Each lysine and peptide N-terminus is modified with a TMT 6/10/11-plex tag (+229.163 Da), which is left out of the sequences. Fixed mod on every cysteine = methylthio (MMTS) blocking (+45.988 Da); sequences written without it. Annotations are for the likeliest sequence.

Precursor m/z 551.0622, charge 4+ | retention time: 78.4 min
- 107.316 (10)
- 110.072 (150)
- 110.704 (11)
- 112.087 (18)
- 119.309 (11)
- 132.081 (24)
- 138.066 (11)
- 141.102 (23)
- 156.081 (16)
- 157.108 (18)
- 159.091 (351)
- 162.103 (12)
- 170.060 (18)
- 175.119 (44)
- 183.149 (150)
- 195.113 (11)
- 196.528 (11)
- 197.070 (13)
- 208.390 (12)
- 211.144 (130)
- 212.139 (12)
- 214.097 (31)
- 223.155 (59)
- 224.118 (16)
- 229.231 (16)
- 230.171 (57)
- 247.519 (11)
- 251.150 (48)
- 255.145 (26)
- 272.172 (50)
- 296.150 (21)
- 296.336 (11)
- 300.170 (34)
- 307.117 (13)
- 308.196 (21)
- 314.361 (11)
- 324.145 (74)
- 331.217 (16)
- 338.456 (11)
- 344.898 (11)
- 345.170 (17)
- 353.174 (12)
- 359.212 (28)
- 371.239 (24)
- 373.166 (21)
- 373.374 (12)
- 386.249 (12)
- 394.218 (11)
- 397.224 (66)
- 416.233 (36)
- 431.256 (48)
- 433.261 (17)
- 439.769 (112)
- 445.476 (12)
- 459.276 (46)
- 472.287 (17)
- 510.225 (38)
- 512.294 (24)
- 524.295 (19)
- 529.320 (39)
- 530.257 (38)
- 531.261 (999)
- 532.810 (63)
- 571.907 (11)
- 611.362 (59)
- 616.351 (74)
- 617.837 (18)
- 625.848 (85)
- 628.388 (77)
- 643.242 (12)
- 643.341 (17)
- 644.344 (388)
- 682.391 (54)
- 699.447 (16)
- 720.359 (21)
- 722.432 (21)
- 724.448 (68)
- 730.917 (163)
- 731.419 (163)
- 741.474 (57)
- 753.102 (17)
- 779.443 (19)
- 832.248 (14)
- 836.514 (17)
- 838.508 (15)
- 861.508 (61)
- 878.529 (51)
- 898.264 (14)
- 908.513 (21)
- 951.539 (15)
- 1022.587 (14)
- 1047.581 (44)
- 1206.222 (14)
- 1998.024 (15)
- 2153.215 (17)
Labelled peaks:
175.119: y1 +R
272.172: y2 +P
529.320: y4 +TR
628.388: y5 +V
741.474: y6 +I
371.239: y6^2
878.529: y7 +H
439.769: y7^2
532.810: y8^2 +W
625.848: y9^2 +W
682.391: y10^2 +L
730.917: y11^2 +P
779.443: y12^2 +P
359.212: b1 +E
416.233: b2 +G
531.261: b3 +D
644.344: b4 +L
951.539: b7 +PPL
157.108: y1-H2O
255.145: y2-NH3
512.294: y4-NH3
611.362: y5-NH3
724.448: y6-NH3
861.508: y7-NH3
431.256: y7-NH3^2
1047.581: y8-NH3
524.295: y8-NH3^2
331.217: a1
616.351: a4
183.149: LP-CO internal
195.113: PP internal
211.144: LP internal
223.155: HI-CO internal
251.150: HI internal
296.150: WH-CO internal
300.170: LW internal
308.196: LPP internal
324.145: WH internal
345.170: WW-CO internal
373.166: WW internal
397.224: PLW internal
510.225: WWH internal
720.359: PLWWH internal
110.072: imm. H
112.087: imm. R-NH3
159.091: imm. W
230.171: intact tag
731.419: y11^2 isotope
Top candidate: EGDLPPLWWHIVTRPR (99%)
Theoretical neutral mass: 2200.2108 Da
Error: +4.0 ppm
Share of listed intensity explained: 85%
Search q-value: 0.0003
Precursor neutral mass: 2200.220 Da
Order not shown by the fragments: T13-R14

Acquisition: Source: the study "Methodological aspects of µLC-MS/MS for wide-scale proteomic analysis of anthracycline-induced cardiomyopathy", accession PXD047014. The sample comes from Oryctolagus cuniculus. The study tests whether microflow LC-MS/MS can replace nanoflow LC-MS/MS for deep TMT-based proteomics, applied to rabbit left ventricular myocardium from severe daunorubicin-induced cardiomyopathy. Three daunorubicin-treated and three saline control rabbits were TMT-labelled, pooled, and analysed after 1D or 2D (high-pH fractionation) separation. Experimental condition: strain: New Zealand White; material: left ventricular myocardium; tmt channels: daunorubicin-treated and saline control, 3 animals each. Digestion: trypsin. The fragmentation method was HCD, and the measurements were made on Q Exactive.